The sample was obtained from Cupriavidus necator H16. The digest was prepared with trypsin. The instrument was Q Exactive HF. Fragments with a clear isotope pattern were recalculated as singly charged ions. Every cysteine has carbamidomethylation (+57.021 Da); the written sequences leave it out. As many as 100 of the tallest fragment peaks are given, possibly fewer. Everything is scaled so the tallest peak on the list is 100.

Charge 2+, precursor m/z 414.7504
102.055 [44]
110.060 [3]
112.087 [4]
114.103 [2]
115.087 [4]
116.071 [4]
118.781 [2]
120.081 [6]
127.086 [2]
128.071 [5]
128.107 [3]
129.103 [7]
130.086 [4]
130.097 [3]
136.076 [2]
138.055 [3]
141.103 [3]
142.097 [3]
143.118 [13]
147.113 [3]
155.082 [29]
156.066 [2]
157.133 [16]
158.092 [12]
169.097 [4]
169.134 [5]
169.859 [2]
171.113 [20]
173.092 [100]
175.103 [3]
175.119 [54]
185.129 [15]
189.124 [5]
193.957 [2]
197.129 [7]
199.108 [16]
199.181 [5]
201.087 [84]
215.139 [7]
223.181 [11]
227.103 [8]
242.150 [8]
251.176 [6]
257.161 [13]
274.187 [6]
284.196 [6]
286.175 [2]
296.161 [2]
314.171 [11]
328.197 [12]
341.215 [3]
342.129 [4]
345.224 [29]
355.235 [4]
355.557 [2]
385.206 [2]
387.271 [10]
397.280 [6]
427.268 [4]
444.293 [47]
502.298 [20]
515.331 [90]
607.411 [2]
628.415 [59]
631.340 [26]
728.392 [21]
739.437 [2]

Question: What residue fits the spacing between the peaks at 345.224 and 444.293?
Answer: The spacing comes out at 99.069. That corresponds to valine (V), residue mass 99.068.

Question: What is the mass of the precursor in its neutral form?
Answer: 827.486 Da, obtained as 2 × (m/z − 1.00728).

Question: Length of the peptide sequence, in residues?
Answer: The peptide has 8 residues.

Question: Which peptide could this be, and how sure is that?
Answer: AEIAVAVR
How sure: 99%

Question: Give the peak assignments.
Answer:
mz,ion
175.119,y1+
274.187,y2+
345.224,y3+
444.293,y4+
515.331,y5+
628.415,y6+
201.087,b2+
314.171,b3+
385.206,b4+
158.092,y1-NH3+
257.161,y2-NH3+
328.197,y3-NH3+
427.268,y4-NH3+
296.161,b3-H2O+
173.092,a2+
286.175,a3+
143.118,int(AV-CO)
157.133,int(IA-CO)
171.113,int(AV)
185.129,int(IA)
242.150,int(AVA)
284.196,int(IAV)
355.235,int(IAVA)
102.055,Imm-E
112.087,Imm-R-NH3

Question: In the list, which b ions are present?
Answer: b2, b3 and b4.

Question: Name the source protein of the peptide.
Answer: 5-methyltetrahydropteroyltriglutamate--homocysteine methyltransferase (metE, Q0K0V6), residues 464 to 471.